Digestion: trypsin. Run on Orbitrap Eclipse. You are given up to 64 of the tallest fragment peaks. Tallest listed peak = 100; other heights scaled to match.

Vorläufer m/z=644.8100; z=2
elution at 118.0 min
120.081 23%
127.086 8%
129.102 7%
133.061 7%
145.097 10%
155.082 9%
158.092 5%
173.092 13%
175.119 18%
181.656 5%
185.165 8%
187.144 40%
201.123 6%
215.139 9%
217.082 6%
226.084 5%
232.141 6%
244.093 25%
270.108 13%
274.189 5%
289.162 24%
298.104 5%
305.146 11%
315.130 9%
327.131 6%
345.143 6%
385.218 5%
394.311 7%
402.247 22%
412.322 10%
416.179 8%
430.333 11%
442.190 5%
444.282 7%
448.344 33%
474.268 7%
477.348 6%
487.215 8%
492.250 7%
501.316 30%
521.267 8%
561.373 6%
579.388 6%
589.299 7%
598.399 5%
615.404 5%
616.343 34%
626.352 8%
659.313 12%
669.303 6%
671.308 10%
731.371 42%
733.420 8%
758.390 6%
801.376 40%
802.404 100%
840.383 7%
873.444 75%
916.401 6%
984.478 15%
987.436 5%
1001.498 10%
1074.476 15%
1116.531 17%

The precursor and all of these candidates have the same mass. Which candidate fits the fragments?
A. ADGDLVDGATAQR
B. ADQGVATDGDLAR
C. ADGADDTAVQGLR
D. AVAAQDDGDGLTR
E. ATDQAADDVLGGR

Which one? E, ATDQAADDVLGGR. Matches (b and y ions) = 2 for A, 3 for B, 3 for C, 2 for D and 14 for E.

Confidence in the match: 99%
Peak assignments: 175.119 (y_1) | 232.141 (y_2) | 289.162 (y_3) | 402.247 (y_4) | 501.316 (y_5) | 616.343 (y_6) | 731.371 (y_7) | 802.404 (y_8) | 873.444 (y_9) | 1001.498 (y_10) | 1116.531 (y_11) | 173.092 (b_2) | 416.179 (b_4) | 487.215 (b_5) | 158.092 (y_1-17) | 385.218 (y_4-17) | 984.478 (y_10-17) | 492.250 (y_10-18^2) | 155.082 (b_2-18) | 270.108 (b_3-18) | 145.097 (a_2) | 217.082 (internal TD) | 244.093 (internal DQ) | 315.130 (internal DQA) | 327.131 (internal TDQ-18) | 345.143 (internal TDQ)